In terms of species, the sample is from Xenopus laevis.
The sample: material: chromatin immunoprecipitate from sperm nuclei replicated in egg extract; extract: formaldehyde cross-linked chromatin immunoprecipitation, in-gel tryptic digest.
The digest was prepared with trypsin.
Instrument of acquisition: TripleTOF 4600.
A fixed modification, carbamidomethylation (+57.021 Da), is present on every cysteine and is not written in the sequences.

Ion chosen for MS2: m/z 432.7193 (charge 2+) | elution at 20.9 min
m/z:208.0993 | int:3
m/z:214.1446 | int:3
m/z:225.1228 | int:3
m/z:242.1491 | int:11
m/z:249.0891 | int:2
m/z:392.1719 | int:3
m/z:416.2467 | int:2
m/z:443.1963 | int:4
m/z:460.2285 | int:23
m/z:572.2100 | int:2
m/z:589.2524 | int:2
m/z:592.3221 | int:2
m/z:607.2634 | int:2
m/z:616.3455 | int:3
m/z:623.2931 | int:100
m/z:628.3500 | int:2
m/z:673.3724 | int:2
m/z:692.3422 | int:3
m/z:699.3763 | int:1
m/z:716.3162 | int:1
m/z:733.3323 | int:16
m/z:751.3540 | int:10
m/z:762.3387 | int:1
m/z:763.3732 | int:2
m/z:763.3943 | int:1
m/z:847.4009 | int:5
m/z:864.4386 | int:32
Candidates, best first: {"IQYGNNR": 0.90}
Chemical formula: C36H57N13O12 | Mass error: -1.1 ppm | Intensity explained: 63% | Bond coverage: 3 of 6 | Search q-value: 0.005 | Order not shown by the fragments: G4-R7
Fragment assignments: b2-NH3 at 225.12, b2 at 242.15, y4-NH3 at 443.20, y4 at 460.23, y5 at 623.29, y6 at 751.35